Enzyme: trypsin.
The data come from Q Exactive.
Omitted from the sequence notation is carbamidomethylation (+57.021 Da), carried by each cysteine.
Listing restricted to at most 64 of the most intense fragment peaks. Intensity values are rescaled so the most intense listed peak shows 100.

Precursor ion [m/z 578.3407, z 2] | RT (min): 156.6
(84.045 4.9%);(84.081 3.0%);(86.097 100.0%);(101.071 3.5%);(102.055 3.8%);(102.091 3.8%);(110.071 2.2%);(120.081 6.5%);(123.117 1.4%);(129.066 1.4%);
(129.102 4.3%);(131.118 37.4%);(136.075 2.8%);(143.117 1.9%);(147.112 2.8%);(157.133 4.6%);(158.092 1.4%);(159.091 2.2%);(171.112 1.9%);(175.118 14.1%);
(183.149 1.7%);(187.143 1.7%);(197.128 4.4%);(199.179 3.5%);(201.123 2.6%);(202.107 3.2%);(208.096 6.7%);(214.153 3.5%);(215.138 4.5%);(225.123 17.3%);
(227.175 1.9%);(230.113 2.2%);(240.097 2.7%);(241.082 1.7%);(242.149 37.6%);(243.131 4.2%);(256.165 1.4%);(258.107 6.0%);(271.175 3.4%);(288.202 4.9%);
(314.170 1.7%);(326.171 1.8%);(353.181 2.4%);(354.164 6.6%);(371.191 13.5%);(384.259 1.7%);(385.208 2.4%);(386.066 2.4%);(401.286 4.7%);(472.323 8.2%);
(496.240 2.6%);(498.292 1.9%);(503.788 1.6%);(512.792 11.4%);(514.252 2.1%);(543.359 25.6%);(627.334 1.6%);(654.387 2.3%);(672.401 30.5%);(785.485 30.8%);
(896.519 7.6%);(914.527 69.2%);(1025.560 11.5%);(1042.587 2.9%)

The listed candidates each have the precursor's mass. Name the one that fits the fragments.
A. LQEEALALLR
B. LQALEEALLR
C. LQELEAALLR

Answer: C

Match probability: 99%
Fragment annotation: 175.118 -> y1 | 288.202 -> y2 | 401.286 -> y3 | 472.323 -> y4 | 543.359 -> y5 | 672.401 -> y6 | 785.485 -> y7 | 914.527 -> y8 | 1042.587 -> y9 | 242.149 -> b2 | 371.191 -> b3 | 158.092 -> y1-NH3 | 271.175 -> y2-NH3 | 384.259 -> y3-NH3 | 654.387 -> y6-H2O | 896.519 -> y8-H2O | 1025.560 -> y9-NH3 | 512.792 -> y9-H2O(2+) | 225.123 -> b2-NH3 | 353.181 -> b3-H2O | 354.164 -> b3-NH3 | 214.153 -> a2 | 199.179 -> internal LL-CO | 215.138 -> internal EL-CO | 227.175 -> internal LL | 230.113 -> internal QE-CO | 240.097 -> internal QE-H2O | 243.131 -> internal EL | 256.165 -> internal AAL | 258.107 -> internal QE | 314.170 -> internal LEA | 385.208 -> internal LEAA | 84.045 -> immonium E-H2O | 86.097 -> immonium L/I | 101.071 -> immonium Q | 102.055 -> immonium E